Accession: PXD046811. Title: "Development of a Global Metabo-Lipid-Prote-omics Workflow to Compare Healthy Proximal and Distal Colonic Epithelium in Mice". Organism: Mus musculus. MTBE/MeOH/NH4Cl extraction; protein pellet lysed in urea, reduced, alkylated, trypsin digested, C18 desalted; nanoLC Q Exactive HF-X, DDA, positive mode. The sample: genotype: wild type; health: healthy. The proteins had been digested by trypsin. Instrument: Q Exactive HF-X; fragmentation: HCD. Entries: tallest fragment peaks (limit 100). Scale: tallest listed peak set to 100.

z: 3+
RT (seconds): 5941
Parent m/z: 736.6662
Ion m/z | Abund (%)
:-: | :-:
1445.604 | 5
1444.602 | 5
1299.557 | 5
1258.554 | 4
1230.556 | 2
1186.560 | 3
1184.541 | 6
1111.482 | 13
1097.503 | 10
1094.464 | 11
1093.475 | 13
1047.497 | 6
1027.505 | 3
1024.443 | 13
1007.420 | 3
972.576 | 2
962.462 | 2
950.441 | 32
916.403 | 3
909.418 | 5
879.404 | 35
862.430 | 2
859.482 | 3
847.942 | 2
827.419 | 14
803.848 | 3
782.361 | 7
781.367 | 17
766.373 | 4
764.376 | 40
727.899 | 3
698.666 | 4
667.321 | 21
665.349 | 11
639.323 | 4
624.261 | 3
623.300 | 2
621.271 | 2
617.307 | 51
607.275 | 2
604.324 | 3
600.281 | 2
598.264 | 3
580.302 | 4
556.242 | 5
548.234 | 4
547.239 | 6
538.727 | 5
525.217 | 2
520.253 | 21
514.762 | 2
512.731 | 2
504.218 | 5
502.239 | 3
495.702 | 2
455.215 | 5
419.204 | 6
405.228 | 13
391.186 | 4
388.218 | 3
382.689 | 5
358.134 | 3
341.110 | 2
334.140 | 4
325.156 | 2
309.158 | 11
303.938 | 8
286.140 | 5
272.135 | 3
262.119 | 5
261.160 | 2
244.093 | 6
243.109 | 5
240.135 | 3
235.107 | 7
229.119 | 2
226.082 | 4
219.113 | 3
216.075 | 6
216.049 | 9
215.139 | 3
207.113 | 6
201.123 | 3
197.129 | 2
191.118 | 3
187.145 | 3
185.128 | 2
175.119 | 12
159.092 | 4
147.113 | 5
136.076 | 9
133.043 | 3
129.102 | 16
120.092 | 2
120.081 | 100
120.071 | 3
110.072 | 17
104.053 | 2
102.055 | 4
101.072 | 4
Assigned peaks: 175.12 y1 +R, 405.23 y3 +MV, 617.31 y5 +PD, 309.16 y5²⁺, 764.38 y6 +F, 382.69 y6²⁺, 879.40 y7 +D, 950.44 y8 +A, 1097.50 y9 +F, 1184.54 y10 +S, 1299.56 y11 +D, 272.14 b2 +RD, 419.20 b3 +F, 520.25 b4 +T, 667.32 b5 +F, 781.37 b6 +N, 391.19 b6²⁺, 909.42 b7 +Q, 455.22 b7²⁺, 1024.44 b8 +D, 512.73 b8²⁺, 1111.48 b9 +S, 556.24 b9²⁺, 1258.55 b10 +F, 1444.60 b12 +AD, 600.28 y5-NH3, 502.24 b4-H2O, 325.16 b5-H2O²⁺, 1007.42 b8-NH3, 504.22 b8-NH3²⁺, 1093.48 b9-H2O, 1094.46 b9-NH3, 547.24 b9-H2O²⁺, 621.27 b10-NH3²⁺, 639.32 a5, 1230.56 a10, 191.12 internal FA-CO, 207.11 internal SF-CO, 219.11 internal FA, 235.11 internal SF, 243.11 internal NQ, 244.09 internal QD, 262.12 internal FN, 334.14 internal FAD, 358.13 internal NQD, 101.07 immonium Q, 104.05 immonium M, 120.08 immonium F, 1445.60 b12 M+1
Candidate: RDFTFNQDSFADFPDMVR
Probability: 0.99
Elemental formula: C98H138N26O31S; Calculated mass: 2206.9742 Da; Share of listed intensity explained: 71%; Backbone bonds with an ion: 14 of 17; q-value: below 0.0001; Source protein: Lysosomal alpha-glucosidase (Gaa, P70699); Position in protein: 412-429; Taxon: Mus musculus; Observed mass: 2206.977 Da